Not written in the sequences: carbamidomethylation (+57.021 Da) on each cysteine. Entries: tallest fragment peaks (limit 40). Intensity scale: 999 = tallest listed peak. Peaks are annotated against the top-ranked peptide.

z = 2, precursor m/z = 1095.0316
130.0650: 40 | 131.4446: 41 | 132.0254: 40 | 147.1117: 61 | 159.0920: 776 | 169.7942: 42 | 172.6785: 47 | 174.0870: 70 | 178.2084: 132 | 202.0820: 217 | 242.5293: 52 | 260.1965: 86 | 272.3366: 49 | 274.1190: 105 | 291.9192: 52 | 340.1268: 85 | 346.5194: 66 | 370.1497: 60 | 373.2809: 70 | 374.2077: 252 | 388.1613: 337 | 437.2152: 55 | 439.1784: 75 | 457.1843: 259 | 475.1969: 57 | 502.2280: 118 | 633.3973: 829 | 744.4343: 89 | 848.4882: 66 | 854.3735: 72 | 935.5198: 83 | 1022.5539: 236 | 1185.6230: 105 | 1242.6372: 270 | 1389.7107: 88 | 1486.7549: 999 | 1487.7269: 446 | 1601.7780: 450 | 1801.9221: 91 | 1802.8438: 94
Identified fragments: 147.1117: y1 +K | 260.1965: y2 +L | 373.2809: y3 +L | 633.3973: y5 +PY | 848.4882: y7 +SQ | 935.5198: y8 +S | 1022.5539: y9 +S | 1185.6230: y10 +Y | 1242.6372: y11 +G | 1389.7107: y12 +F | 1486.7549: y13 +P | 1601.7780: y14 +D | 202.0820: b2 +NS | 388.1613: b3 +W | 475.1969: b4 +S | 744.4343: y6-NH3 | 370.1497: b3-H2O | 457.1843: b4-H2O | 174.0870: a2 | 274.1190: internal SW | 374.2077: internal PYL | 502.2280: internal WSID | 159.0920: imm. W
ID: NSWSIDPFGYSSSQPYLLK (firm)
Modifications: none
Formula: C102H145N23O31
Precursor mass error: +0.4 ppm
Matched intensity: 79%
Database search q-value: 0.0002
Neutral mass: 2188.049 Da

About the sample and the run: The study covers Spodoptera frugiperda and Trichoplusia ni. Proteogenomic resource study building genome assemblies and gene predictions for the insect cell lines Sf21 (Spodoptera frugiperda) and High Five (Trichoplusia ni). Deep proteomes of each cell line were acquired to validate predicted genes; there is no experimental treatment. Experimental condition: strain: High Five; material: cells; extract: tryptic peptides, high pH reversed-phase prefractionated; method: MaxQuant Andromeda peak list, HCD FTMS. Proteins were proteolysed with trypsin. The peak lists were processed by MaxQuant, which moves fragments of known charge to their 1+ m/z.